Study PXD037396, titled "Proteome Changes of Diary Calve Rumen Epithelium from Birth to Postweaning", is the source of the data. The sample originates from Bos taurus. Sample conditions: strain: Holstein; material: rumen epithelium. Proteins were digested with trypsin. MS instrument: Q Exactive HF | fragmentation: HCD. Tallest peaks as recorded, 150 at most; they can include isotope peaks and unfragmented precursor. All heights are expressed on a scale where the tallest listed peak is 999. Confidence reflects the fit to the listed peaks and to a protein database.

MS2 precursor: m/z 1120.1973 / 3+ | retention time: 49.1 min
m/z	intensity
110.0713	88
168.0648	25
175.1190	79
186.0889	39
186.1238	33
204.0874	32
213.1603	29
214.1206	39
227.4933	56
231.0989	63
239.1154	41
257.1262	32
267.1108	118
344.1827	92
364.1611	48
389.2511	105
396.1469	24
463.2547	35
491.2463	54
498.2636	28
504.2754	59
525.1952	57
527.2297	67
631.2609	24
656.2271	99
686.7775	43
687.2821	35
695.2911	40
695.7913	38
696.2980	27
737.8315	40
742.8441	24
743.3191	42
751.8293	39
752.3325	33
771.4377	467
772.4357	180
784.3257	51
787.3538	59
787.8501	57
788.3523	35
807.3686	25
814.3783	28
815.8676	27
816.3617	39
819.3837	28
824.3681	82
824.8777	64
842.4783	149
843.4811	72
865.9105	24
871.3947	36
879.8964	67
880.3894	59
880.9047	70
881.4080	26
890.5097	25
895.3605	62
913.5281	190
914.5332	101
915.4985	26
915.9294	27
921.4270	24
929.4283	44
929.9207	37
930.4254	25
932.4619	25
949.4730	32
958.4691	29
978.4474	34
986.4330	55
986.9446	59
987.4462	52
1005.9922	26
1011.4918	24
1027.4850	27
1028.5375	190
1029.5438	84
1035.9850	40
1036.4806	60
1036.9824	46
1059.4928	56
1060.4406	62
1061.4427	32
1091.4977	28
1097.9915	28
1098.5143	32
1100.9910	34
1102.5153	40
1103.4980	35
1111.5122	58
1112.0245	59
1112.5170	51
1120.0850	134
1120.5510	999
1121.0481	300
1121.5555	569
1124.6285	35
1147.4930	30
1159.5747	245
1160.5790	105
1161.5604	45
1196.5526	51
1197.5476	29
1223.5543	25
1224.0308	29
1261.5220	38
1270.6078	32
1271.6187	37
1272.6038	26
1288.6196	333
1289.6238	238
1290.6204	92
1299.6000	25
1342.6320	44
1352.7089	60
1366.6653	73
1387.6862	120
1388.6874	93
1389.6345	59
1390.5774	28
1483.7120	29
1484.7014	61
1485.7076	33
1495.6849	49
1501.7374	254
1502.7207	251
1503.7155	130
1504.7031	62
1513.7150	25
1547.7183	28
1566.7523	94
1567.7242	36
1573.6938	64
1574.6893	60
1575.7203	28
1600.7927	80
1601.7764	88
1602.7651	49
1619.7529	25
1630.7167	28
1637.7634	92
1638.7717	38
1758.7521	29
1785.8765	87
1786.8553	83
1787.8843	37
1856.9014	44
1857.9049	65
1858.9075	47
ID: HEEEMKEFSNQLAGQVNVEMDAAPAVDLTR
Confidence: confident
Formula: C141H224N40O51S2
Precursor error: +2.8 ppm
Explained intensity: 51%
Bond coverage: 24 of 29
From protein: KRT15 protein (KRT15, Q17QL7)
Observed mass: 3357.570 Da
Residues the ladder does not order: H1-E2, E7-F8, P24-V26, L28-T29
Annotated peaks: 175.12 -> y1 | 389.25 -> y3 | 504.28 -> y4 | 771.44 -> y7 | 842.48 -> y8 | 913.53 -> y9 | 1028.54 -> y10 | 1159.57 -> y11 | 1288.62 -> y12 | 1387.69 -> y13 | 1501.74 -> y14 | 1600.79 -> y15 | 1785.88 -> y17 | 1856.90 -> y18 | 267.11 -> b2 | 396.15 -> b3 | 525.20 -> b4 | 656.23 -> b5 | 784.33 -> b6 | 1060.44 -> b8 | 1147.49 -> b9 | 1261.52 -> b10 | 631.26 -> b10++ | 695.29 -> b11++ | 751.83 -> b12++ | 1573.69 -> b13 | 787.35 -> b13++ | 1630.72 -> b14 | 815.87 -> b14++ | 1758.75 -> b15 | 879.90 -> b15++ | 929.43 -> b16++ | 986.43 -> b17++ | 1035.99 -> b18++ | 1223.55 -> b21++ | 186.12 -> y3-H2O++ | 1011.49 -> y10-NH3 | 1270.61 -> y12-H2O | 1271.62 -> y12-NH3 | 1483.71 -> y14-H2O | 1484.70 -> y14-NH3 | 742.84 -> y14-NH3++ | 895.36 -> b7-H2O | 686.78 -> b11-NH3++ | 743.32 -> b12-NH3++ | 871.39 -> b15-NH3++ | 1027.49 -> b18-NH3++ | 1091.50 -> b19-H2O++ | 239.12 -> a2 | 186.09 -> int GQ | 214.12 -> int VN | 257.13 -> int AGQ | 110.07 -> immonium H | 687.28 -> b11-NH3++ iso1 | 695.79 -> b11++ iso1 | 696.30 -> b11++ iso2 | 752.33 -> b12++ iso1 | 772.44 -> y7 iso1 | 787.85 -> b13++ iso1 | 788.35 -> b13++ iso2 | 843.48 -> y8 iso1 | 914.53 -> y9 iso1 | 1029.54 -> y10 iso1 | 1036.48 -> b18++ iso1 | 1036.98 -> b18++ iso2 | 1061.44 -> b8 iso1 | 1160.58 -> y11 iso1 | 1289.62 -> y12 iso1 | 1290.62 -> y12 iso2 | 1388.69 -> y13 iso1 | 1485.71 -> y14-NH3 iso1 | 1574.69 -> b13 iso1 | 1857.90 -> y18 iso1 | 1858.91 -> y18 iso2